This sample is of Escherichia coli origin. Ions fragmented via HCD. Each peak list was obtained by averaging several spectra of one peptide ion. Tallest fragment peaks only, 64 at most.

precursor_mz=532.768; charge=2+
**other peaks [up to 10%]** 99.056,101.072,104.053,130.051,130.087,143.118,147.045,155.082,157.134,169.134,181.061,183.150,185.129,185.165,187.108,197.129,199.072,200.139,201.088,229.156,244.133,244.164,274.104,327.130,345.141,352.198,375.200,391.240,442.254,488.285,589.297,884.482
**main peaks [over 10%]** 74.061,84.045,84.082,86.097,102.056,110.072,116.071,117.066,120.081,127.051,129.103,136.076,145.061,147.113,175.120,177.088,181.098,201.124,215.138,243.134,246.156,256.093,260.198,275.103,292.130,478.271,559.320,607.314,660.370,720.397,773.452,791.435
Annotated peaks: 147.11 (y1+); 260.20 (y2+); 391.24 (y3+); 478.27 (y4+); 607.31 (y5+); 720.40 (y6+); 791.44 (y7+); 145.06 (b2+); 274.10 (b3+); 345.14 (b4+); 129.10 (y1-H2O+); 130.09 (y1-NH3+); 127.05 (b2-H2O+); 256.09 (b3-H2O+); 327.13 (b4-H2O+); 117.07 (a2+); 84.05 (imm E-H2O); 84.08 (imm K-NH3); 86.10 (imm L/I); 102.06 (imm E); 104.05 (imm M)
Proposed sequence: GSEALESMIK (near certain)
Mods: none | Explained intensity: 40% | Cleavages seen: 8 of 9 | Protein: Chain length determinant protein (wzzB, P76372) | Organism: Escherichia coli | Order not fixed by the main ion series: G1-S2